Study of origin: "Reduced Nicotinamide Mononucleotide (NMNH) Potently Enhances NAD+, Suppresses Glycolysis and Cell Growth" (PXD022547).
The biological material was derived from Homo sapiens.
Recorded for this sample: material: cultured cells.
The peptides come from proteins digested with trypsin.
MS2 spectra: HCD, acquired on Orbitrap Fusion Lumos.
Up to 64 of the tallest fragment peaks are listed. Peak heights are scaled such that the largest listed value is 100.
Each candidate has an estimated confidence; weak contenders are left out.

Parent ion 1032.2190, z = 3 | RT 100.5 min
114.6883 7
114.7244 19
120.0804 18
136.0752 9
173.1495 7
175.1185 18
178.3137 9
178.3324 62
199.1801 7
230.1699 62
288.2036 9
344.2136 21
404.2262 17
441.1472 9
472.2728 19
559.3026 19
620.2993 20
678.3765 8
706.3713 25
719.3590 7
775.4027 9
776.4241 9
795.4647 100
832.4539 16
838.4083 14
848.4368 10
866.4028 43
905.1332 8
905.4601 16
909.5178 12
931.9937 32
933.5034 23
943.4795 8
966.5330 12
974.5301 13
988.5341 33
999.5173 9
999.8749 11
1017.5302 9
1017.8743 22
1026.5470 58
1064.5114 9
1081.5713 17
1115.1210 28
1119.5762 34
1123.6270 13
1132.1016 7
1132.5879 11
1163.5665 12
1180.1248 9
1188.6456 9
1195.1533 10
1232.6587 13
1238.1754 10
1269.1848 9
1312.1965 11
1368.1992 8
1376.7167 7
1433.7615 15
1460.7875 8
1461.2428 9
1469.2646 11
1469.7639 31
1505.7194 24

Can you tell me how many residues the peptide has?
Peptide length = 22 residues.

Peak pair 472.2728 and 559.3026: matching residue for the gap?
Taking the difference yields 87.0298, in agreement with serine (S), residue mass 87.0320.

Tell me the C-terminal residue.
Arginine [R].

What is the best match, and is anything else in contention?
[TMT6plex]-NQSFC[Carbamidomethyl]PTVNLDK[TMT6plex]LWTLVSEQTR
Est. probability: 0.99

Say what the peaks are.
795.4647: y(11)^2, 230.1699: cleaved tag, 1026.5470: p-NH3^3, 866.4028: b(5), 1119.5762: y(9), 988.5341: b(13)^2, 931.9937: b(12)^2, 1115.1210: y(17)^2, 706.3713: b(4), 1505.7194: b(11), 933.5034: y(8), 344.2136: b(1), 620.2993: y(5), 559.3026: b(3), 472.2728: b(2), 175.1185: y(1), 120.0804: imm. F, 404.2262: y(3), 1081.5713: b(14)^2, 832.4539: y(7), 838.4083: a(5), 1232.6587: y(10), 966.5330: y(14)^2, 1163.5665: b(8), 909.5178: y(13)^2, 1312.1965: y(20)^2, 1195.1533: y(18)^2, 1238.1754: b(17)^2, 1180.1248: b(16)-NH3^2, 1064.5114: b(7), 1188.6456: b(16)^2, 678.3765: a(4), 1460.7875: b(21)^2, 719.3590: y(6), 1132.1016: b(15)^2

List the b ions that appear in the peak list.
b1, b2, b3, b4, b5, b7, b8, b11, b12, b13, b14, b15, b16, b17 and b21.

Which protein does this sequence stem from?
Large ribosomal subunit protein uL15 (RPL27A, P46776), residues 66 to 87.

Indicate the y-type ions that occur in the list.
y1, y3, y5, y6, y7, y8, y9, y10, y11, y13, y14, y17, y18 and y20.

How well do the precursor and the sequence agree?
theoretical_mz=1032.2180; error=+0.9 ppm.